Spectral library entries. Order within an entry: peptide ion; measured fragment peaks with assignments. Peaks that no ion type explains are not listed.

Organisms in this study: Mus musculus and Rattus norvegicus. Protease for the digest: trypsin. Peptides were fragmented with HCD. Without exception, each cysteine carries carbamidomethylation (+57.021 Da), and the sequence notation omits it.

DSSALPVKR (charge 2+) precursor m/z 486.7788
131.082	2.56 SA-CO internal
158.093	3.27 y1-NH3
159.077	4.17 SA internal
175.072	15.60 a2
175.120	24.57 y1
185.056	5.81 b2-H2O
203.067	8.59 b2
228.098	3.11 SSA-H2O internal
246.108	1.78 SSA internal
250.173	8.95 y4^2+
272.089	22.46 b3-H2O
286.188	2.50 y2-NH3
290.101	5.11 b3
303.214	2.32 y2
306.715	5.24 y5^2+
325.226	2.05 PVK internal
342.234	1.79 y6^2+
343.126	25.93 b4-H2O
361.136	10.36 b4
376.747	1.75 y7-H2O^2+
385.750	6.16 y7^2+
429.262	6.30 y8^2+
474.221	2.26 b5
482.310	4.86 y4-NH3
499.337	100.00 y4
612.421	23.96 y5
683.459	19.23 y6
753.462	1.57 y7-NH3
770.491	21.56 y7
Certainty: 0.99

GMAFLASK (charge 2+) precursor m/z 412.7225
104.053	6.52 M immonium
120.082	86.57 F immonium
129.103	50.32 y1-H2O
130.087	19.81 y1-NH3
147.113	28.48 y1
161.075	100.00 a2
189.070	56.10 b2
201.124	21.36 y4-NH3^2+
216.135	13.54 y2-H2O
234.146	59.44 y2
260.107	11.09 b3
287.174	9.75 y3-H2O
305.184	47.60 y3
332.198	40.23 AFL internal
403.236	9.07 AFLA internal
418.268	42.96 y4
565.339	31.06 y5
618.363	5.70 y6-H2O
636.374	86.16 y6
Certainty: 0.99

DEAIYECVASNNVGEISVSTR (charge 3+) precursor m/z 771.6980
133.044	3.92 C(cam) immonium
136.076	9.37 Y immonium
175.120	11.23 y1
201.125	4.39 IS internal
202.084	2.97 SN internal
217.083	12.68 a2
229.096	2.98 NN internal
232.113	3.20 CV-CO internal
245.078	48.19 b2
260.108	2.70 CV internal
276.167	2.73 y2
293.116	4.67 YE internal
316.116	61.13 b3
328.161	2.40 NNV internal
331.145	2.51 CVA internal
363.201	12.40 y3
401.205	4.55 a4
429.199	11.76 b4
453.145	7.39 YEC internal
462.268	8.48 y4
549.301	28.98 y5
592.266	3.12 b5
662.384	23.11 y6
721.301	2.31 b6
791.427	8.52 y7
830.438	4.35 y8-H2O
848.450	100.00 y8
881.331	2.85 b7
947.523	9.26 y9
980.410	2.71 b8
1051.442	3.19 b9
1061.562	4.75 y10
1175.602	2.75 y11
1176.609	2.84 y11 isotope
1262.640	5.79 y12
1333.662	5.53 y13
Certainty: 0.99